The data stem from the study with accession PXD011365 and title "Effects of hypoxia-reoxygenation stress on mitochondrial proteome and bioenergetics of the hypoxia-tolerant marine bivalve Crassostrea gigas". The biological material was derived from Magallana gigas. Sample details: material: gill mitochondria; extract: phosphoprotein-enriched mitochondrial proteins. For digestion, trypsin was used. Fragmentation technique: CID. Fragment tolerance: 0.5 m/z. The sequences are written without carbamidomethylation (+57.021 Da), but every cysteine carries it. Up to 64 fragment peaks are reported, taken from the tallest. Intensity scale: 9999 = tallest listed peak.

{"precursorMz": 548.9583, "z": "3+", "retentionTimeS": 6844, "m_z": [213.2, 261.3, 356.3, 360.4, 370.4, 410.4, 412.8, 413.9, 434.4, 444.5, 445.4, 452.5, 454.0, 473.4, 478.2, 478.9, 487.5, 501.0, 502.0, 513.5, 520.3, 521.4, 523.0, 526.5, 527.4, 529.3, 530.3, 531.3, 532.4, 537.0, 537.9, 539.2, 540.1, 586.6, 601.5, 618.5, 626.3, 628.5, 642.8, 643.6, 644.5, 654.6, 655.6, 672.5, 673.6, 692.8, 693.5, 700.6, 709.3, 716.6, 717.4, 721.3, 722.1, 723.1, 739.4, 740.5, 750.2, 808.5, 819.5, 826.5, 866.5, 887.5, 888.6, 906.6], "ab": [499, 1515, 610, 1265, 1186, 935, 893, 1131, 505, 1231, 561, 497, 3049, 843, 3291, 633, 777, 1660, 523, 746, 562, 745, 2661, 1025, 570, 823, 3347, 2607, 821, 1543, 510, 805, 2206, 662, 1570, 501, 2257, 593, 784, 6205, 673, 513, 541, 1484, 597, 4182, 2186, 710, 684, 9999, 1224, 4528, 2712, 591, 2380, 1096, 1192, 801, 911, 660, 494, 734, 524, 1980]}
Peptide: VQADDPISFAQLVNK, 99%
Modified residues: none; Monoisotopic mass: 1643.8519 Da; Mass error: +0.7 ppm; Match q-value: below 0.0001; Observed mass: 1643.853 Da
Assigned peaks:
261.3	y2+
360.4	y3+
370.4	b7++
410.4	y7++
413.9	b8++
454.0	y8++
473.4	y4+
478.2	b9-H2O++
487.5	b9++
523.0	b10++
529.3	b5+
601.5	y5+
626.3	b6+
643.6	b12++
672.5	y6+
673.6	y6+ iso1
692.8	b13++
739.4	b7+
740.5	b7+ iso1
750.2	b14++
808.5	b8-H2O+
819.5	y7+
826.5	b8+
906.6	y8+